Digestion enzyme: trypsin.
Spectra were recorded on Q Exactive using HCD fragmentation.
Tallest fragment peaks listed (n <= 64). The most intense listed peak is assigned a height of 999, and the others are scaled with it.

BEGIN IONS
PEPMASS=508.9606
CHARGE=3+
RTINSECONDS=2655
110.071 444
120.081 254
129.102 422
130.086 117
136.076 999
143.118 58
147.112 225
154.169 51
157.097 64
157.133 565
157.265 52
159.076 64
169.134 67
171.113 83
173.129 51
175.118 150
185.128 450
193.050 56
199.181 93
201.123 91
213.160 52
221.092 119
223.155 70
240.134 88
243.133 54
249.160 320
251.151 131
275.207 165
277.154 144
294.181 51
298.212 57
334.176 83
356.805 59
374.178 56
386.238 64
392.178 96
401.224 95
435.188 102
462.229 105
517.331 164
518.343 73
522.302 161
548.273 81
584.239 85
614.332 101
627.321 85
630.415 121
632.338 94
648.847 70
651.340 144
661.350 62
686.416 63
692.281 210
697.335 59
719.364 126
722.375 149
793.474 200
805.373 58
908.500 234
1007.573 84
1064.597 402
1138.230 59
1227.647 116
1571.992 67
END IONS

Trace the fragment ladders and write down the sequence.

The neutral mass of the precursor (m/z 508.9606, 3+) is 1523.860 Da.

y ions read from the C-terminal end; the starting point is water plus a proton (19.018):
y1 147.112: +128.094 = K
y2 275.207: +128.095 = K
y4 517.331: +242.124 = a gap that fits E + L/I, or K + N (order open)
y5 630.415: +113.084 = L/I
y6 793.474: +163.059 = Y
y7 908.500: +115.026 = D
y8 1007.573: +99.073 = V
y9 1064.597: +57.024 = G
y10 1227.647: +163.050 = Y
Step from the final y ion to the whole peptide (MH+): 297.22 = residues not identified by this step

b-ion series, N-terminus onward, starting at 1.007 (a proton):
b2 185.128: +184.121 = a gap that fits A + L/I (order open)
b3 298.212: +113.084 = L/I

These singly charged ions give only part of the sequence: (184.121 Da)LYGVDYL(242.124 Da)KK. Each L may be isoleucine.

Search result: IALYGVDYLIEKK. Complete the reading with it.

- IA: calculated 184.121, observed 184.121
- IE: calculated 242.127, observed 242.124
The peptide's calculated mass is 1523.860 Da.

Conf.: 99%
Ion assignments:
Y immonium	136.08
a2	157.13
b2	185.13
y1-18	129.10
y9	1064.60
internal-LY-28	249.16
y7	908.50
y1	147.11
y6	793.47
y2	275.21
y4	517.33
internal-LY	277.15
y5	630.42
internal-YG	221.09
y1-17	130.09
y10	1227.65
internal-YGVD	435.19
y10(2+)	614.33
internal-DYL	392.18
y8	1007.57
internal-LYG	334.18
y3-18	386.24
internal-GV	157.10
b3	298.21
internal-IE	243.13
Probably co-isolated: KEGFDDIAESFIR/3 at m/z 509.59, with y1 175.12, b4 462.23, y4 522.30, y5 651.34, b6 692.28, y6 722.38, b7 805.37